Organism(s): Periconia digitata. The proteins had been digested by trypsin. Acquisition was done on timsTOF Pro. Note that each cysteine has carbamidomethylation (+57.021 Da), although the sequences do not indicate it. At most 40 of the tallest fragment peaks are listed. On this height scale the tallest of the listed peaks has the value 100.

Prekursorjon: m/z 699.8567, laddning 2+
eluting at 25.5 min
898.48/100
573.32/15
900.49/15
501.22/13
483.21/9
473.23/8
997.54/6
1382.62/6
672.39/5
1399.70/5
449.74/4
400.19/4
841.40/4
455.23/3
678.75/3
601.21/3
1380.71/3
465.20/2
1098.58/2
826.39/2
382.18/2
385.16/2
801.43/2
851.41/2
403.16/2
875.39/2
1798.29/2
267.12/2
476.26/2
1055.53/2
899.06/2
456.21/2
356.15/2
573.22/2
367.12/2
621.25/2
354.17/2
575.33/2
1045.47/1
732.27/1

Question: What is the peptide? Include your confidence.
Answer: GGADTVPEVPSELK
Est. probability: 99%

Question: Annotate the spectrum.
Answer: y4 at 476.26; y5 at 573.32; y6 at 672.39; y7 at 801.43; y8 at 898.48; y8^2 at 449.74; y9 at 997.54; y10 at 1098.58; b6 at 501.22; b9 at 826.39; b6-H2O at 483.21; a6 at 473.23

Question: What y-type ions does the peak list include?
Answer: y4, y5, y6, y7, y8, y9 and y10.

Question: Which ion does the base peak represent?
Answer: m/z: 898.48 | Ion: y8 | Description: the last 8 residues (PEVPSELK), charge 1+

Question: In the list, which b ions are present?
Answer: b6 and b9.

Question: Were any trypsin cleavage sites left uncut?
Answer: Count: 0.